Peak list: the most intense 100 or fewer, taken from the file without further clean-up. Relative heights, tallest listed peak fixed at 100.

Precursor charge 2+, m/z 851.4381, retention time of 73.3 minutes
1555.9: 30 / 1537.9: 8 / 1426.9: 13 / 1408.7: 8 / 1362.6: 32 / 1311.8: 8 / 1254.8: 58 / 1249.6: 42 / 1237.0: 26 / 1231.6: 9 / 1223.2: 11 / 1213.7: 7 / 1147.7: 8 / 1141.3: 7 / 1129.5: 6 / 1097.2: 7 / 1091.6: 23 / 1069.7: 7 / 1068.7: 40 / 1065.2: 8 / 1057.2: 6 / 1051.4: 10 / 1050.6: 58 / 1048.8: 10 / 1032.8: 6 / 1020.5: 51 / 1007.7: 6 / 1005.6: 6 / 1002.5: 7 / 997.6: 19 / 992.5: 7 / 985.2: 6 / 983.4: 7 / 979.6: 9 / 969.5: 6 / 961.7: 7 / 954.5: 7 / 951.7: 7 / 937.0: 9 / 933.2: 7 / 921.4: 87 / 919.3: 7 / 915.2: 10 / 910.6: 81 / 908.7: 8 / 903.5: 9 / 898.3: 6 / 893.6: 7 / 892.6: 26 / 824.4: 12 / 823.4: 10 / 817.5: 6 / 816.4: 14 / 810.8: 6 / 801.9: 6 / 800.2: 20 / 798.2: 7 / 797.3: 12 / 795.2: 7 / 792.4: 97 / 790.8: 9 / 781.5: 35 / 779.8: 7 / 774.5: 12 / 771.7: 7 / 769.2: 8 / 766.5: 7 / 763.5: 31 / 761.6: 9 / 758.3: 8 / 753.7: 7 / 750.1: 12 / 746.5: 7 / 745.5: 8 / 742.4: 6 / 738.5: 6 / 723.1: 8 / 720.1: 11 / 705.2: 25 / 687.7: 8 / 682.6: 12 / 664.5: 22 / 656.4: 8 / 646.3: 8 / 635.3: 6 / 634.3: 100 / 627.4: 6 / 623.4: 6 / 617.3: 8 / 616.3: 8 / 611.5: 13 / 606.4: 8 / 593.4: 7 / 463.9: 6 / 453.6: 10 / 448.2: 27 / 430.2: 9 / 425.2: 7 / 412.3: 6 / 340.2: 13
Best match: ILLLGTAVESAWGDEQ (prob. 0.99)
Backbone bonds with an ion: 12 of 15
Specificity: one end was not made by the enzyme
Order not shown by the fragments: G5-T6
Marked peaks: 634.3 y5+; 792.4 y7+; 921.4 y8+; 910.6 b9+; 1050.6 b11-H2O+; 1254.8 b12+; 1020.5 y9+; 1249.6 y12+; 1068.7 b11+; 781.5 b8+; 1362.6 y13+; 763.5 b8-H2O+; 1555.9 b15+; 448.2 y4+; 892.6 b9-H2O+; 705.2 y6+; 1091.6 y10+; 664.5 b7-H2O+; 997.6 b10+; 340.2 b3+; 1426.9 b14+; 611.5 b6+; 682.6 b7+; 430.2 y4-H2O+; 979.6 b10-H2O+; 1231.6 y12-H2O+; 1537.9 b15-H2O+; 616.3 y5-H2O+; 1311.8 b13+; 1408.7 b14-H2O+; 1002.5 y9-H2O+; 893.6 b9-H2O+ M+1; 593.4 b6-H2O+; 1069.7 b11+ M+1; 635.3 y5+ M+1

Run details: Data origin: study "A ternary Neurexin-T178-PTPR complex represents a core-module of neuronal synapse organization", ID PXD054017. Species listed for the study: Mus musculus and Rattus norvegicus. Digested with trypsin. The method of fragmentation was CID. Fragment tolerance: 0.5 m/z.